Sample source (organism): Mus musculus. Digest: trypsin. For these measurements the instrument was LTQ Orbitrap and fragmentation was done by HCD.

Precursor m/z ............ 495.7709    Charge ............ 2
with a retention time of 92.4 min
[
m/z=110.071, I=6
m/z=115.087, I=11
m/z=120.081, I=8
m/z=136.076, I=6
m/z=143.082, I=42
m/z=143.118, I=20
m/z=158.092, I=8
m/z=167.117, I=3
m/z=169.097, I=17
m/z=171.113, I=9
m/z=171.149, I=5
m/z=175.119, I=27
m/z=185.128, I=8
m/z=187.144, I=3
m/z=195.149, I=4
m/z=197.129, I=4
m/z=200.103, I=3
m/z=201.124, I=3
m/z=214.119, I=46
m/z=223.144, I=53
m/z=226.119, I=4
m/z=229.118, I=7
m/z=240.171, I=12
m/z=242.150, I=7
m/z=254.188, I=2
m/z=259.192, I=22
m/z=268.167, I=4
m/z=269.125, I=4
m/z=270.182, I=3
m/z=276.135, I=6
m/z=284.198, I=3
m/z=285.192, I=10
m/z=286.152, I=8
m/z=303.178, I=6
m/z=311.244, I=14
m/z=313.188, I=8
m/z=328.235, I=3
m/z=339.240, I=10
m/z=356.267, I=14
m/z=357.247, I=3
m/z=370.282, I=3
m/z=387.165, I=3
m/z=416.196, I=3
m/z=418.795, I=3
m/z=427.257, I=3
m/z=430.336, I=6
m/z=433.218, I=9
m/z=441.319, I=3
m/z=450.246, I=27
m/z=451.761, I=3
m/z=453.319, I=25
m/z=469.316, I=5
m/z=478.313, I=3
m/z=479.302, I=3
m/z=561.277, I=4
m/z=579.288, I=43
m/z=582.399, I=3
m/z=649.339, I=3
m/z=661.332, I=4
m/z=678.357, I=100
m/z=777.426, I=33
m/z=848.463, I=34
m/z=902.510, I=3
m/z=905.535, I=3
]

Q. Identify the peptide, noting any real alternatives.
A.
- AAAVVEFQR | 99%

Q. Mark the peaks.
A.
115.087,a2
120.081,Imm-F
143.082,b2
143.118,internal AV-CO
158.092,y1-NH3
171.113,internal AV
175.119,y1
201.124,internal VE-CO
214.119,b3
229.118,internal VE
242.150,internal AAV
270.182,internal AVV
276.135,internal FQ
285.192,a4
286.152,y2-NH3
303.178,y2
313.188,b4
433.218,y3-NH3
450.246,y3
561.277,y4-H2O
579.288,y4
661.332,y5-NH3
678.357,y5
777.426,y6
848.463,y7